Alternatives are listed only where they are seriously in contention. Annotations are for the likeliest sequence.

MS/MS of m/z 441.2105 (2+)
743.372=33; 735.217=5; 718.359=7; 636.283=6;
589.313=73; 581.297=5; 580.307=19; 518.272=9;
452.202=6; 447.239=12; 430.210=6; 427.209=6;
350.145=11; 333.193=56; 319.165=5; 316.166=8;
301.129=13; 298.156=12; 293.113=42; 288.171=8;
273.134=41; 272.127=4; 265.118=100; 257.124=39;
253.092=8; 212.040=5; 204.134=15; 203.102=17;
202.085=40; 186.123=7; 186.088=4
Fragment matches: a2 = 265.118, y5 = 589.313, y2 = 333.193, b2 = 293.113, NW-CO internal = 273.134, AAN internal = 257.124, NW internal = 301.129, y3 = 447.239, y4 = 518.272, y2-NH3 = 316.166, y6 = 718.359, y3-NH3 = 430.210, EAA internal = 272.127, AN internal = 186.088
Sequences that fit:
1. YEAANWK, probability 99%
Error: -1.7 ppm
Matched intensity: 67%
Backbone bonds with an ion: 5 of 6
Source protein: Proteasome subunit alpha type-6 (PSMA6, P60900)
Neutral mass: 880.406 Da
Order not fixed by the main ion series: W6-K7

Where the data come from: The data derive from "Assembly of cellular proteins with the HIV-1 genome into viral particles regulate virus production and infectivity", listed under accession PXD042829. The material is from Homo sapiens. The sample: strain: SupT1; material: Flag immunoprecipitate from cell lysate. Digest: trypsin. Instrument = Q Exactive. Fragment m/z values are singly charged equivalents where a charge could be assigned, and as recorded otherwise.